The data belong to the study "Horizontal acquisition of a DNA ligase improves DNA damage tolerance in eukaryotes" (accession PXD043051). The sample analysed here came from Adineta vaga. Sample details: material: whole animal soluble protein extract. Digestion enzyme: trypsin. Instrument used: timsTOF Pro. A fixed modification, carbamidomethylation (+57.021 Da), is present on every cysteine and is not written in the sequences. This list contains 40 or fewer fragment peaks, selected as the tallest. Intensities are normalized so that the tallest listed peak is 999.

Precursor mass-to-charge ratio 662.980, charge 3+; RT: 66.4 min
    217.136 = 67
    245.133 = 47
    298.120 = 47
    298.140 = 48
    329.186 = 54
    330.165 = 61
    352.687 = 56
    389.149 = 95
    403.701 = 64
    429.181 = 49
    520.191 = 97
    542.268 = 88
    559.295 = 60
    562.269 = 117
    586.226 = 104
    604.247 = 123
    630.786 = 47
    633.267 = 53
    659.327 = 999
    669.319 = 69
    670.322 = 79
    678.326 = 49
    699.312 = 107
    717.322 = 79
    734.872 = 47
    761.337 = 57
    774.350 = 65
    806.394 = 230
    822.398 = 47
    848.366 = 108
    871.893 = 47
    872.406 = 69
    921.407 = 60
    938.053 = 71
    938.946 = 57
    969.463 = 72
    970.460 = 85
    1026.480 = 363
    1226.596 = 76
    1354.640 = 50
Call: MLDCIQSIGYFPSHYR
How sure: confident, 99%
Mods: only the fixed ones | Share of listed intensity explained: 66% | Cleavages seen: 10 of 15 | Measured neutral mass: 1985.918 Da | Order not shown by the fragments: M1-L2, D3-C4, S13-R16
Assignments:
  217.136 a2
  245.133 b2
  330.165 y5++
  389.149 int(LDC)
  403.701 y6++
  520.191 b4
  562.269 y4
  633.267 b5
  659.327 y5
  669.319 y11-NH3++
  761.337 b6
  806.394 y6
  848.366 b7
  871.893 y14++
  969.463 y7
  970.460 y7 isotope
  1026.480 y8
  1226.596 y10
  1354.640 y11